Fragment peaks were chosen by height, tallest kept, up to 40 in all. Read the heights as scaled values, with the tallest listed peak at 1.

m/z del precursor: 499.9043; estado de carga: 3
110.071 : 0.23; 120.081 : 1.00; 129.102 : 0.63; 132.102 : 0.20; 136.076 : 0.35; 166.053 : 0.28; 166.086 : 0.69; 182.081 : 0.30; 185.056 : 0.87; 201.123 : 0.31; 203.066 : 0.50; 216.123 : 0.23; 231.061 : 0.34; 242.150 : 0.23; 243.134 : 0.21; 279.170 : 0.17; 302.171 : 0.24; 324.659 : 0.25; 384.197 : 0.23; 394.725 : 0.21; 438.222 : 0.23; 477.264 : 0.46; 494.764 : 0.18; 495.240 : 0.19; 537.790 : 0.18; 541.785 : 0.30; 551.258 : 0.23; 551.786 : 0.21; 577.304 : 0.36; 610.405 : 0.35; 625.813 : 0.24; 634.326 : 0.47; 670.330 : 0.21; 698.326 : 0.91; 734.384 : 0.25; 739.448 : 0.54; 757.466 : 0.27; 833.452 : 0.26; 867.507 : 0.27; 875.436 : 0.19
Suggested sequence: DDNAEFRQKDIF, 99%
Modifications: none
Chemical formula: C65H96N18O23
Calculated mass: 1496.6896 Da
Protein: Succinate--CoA ligase [GDP-forming] subunit beta, mitochondrial (SUCLG2, Q96I99)
Location: 263-274
Organism: Homo sapiens
Observed mass: 1496.691 Da
Residues whose order the peaks leave open: F6-D10
Fragment matches: 166.086 y(1)+ | 279.170 y(2)+ | 477.264 y(7)++ | 541.785 y(8)++ | 577.304 y(9)++ | 634.326 y(10)++ | 231.061 b(2)+ | 394.725 y(6)-H2O++ | 625.813 y(10)-NH3++ | 203.066 a(2)+ | 120.081 Imm-F

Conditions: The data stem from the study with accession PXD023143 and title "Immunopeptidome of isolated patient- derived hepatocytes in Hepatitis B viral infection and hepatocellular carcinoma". The sample is from Homo sapiens. Sample details: extract: HLA-I bound peptides (immunoprecipitation). Protease: none. Instrument: Orbitrap Fusion Lumos; fragmentation: HCD.